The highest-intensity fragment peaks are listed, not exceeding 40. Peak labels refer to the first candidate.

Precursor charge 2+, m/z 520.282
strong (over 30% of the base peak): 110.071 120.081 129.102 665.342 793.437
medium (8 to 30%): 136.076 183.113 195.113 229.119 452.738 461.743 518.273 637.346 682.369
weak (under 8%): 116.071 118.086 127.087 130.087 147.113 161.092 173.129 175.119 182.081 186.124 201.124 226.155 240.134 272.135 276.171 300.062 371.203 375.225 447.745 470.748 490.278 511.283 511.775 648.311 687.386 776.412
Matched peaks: 118.086 (y1 +V) | 375.225 (y3 +KE) | 272.135 (b2 +RD) | 371.203 (b3 +V) | 518.273 (b4 +F) | 665.342 (b5 +F) | 793.437 (b6 +K) | 461.743 (b7^2+ +E) | 229.119 (y2-H2O) | 648.311 (b5-NH3) | 776.412 (b6-NH3) | 452.738 (b7-H2O^2+) | 490.278 (a4) | 637.346 (a5) | 511.283 (p-H2O^2+) | 511.775 (p-NH3^2+) | 276.171 (int(FK)) | 120.081 (immonium F)
ID: RDVFFKEV
Posterior probability: 99%
Mods: none; Calculated mass: 1038.5498 Da; Cleavages seen: 6 of 7; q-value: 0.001; Source protein: Protein Niban 2 (NIBAN2, Q96TA1); Observed mass: 1038.549 Da; Residues the ladder does not order: R1-D2

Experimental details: The study covers Escherichia coli and Homo sapiens. Sample details: strain: A549; material: cells. Keep in mind that nobody digested this sample with a protease before measuring it. Mass spectrometer Orbitrap Exploris 480, fragmentation HCD.